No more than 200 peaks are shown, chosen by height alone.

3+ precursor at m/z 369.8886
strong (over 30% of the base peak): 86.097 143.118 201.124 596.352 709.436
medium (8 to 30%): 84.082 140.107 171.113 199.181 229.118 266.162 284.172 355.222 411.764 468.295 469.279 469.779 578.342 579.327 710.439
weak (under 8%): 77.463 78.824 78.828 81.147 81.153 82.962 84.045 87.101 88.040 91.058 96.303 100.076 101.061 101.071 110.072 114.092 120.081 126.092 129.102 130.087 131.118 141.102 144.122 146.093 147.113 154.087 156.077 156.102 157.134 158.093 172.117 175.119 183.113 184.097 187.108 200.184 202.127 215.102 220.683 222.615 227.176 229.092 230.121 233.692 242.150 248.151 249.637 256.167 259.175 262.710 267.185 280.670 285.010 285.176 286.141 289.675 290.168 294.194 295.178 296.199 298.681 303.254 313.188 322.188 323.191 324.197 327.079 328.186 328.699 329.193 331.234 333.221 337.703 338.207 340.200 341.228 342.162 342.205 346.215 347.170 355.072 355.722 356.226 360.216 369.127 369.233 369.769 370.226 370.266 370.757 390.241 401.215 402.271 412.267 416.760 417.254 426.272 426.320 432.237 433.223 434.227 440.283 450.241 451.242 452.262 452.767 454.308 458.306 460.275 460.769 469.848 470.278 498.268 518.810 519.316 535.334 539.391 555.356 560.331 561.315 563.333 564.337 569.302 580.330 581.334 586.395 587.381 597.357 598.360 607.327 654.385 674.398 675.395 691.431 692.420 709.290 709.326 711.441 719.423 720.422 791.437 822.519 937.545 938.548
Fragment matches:
147.113 y_1
284.172 y_2
468.295 y_3
596.352 y_4
298.681 y_4 2+
709.436 y_5
355.222 y_5 2+
822.519 y_6
411.764 y_6 2+
937.545 y_7
469.279 y_7 2+
313.188 y_7 3+
518.810 y_8 2+
171.113 b_2
286.141 b_3
129.102 y_1-H2O
130.087 y_1-NH3
266.162 y_2-H2O
578.342 y_4-H2O
579.327 y_4-NH3
290.168 y_4-NH3 2+
460.275 y_7-H2O 2+
460.769 y_7-NH3 2+
143.118 a_2
187.108 VD-CO internal
199.181 LI-CO internal
201.124 DL-CO internal
215.102 VD internal
227.176 LI internal
229.118 DL internal
242.150 IQ internal
294.194 K[Propionyl]H-CO internal
322.188 K[Propionyl]H internal
328.186 VDL internal
342.205 DLI internal
426.272 IQK[Propionyl] internal
563.333 IQK[Propionyl]H internal
84.045 immonium Q-NH3
84.082 immonium K-NH3
86.097 immonium L/I
88.040 immonium D
101.071 immonium Q
110.072 immonium H
87.101 immonium L/I 13C
144.122 a_2 13C
172.117 b_2 13C
200.184 LI-CO internal 13C
202.127 DL-CO internal 13C
230.121 DL internal 13C
285.176 y_2 13C
323.191 K[Propionyl]H internal 13C
329.193 VDL internal 13C
355.722 y_5 2+ 13C
356.226 y_5 2+ 13C2
412.267 y_6 2+ 13C
469.779 y_7 2+ 13C
470.278 y_7 2+ 13C2
519.316 y_8 2+ 13C
564.337 IQK[Propionyl]H internal 13C
580.330 y_4-NH3 13C
581.334 y_4-NH3 13C2
597.357 y_4 13C
598.360 y_4 13C2
710.439 y_5 13C
711.441 y_5 13C2
938.548 y_7 13C
Top candidate: AVDLIQK[Propionyl]HK
Certainty: very likely, 90%
Other possibilities: none found
Calculated monoisotopic mass: 1106.6448 Da; Share of listed intensity explained: 79%; Bonds covered: 8 of 8; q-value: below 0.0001; Precursor neutral mass: 1106.644 Da; Residues whose order the peaks leave open: none

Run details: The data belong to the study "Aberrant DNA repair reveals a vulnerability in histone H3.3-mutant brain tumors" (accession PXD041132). Organism: Homo sapiens. Sample conditions: strain: U2OS; material: cells (histone gel bands from total extract). The digest was prepared with trypsin. The peptide ions were fragmented by HCD; the mass spectrometer was Q Exactive HF.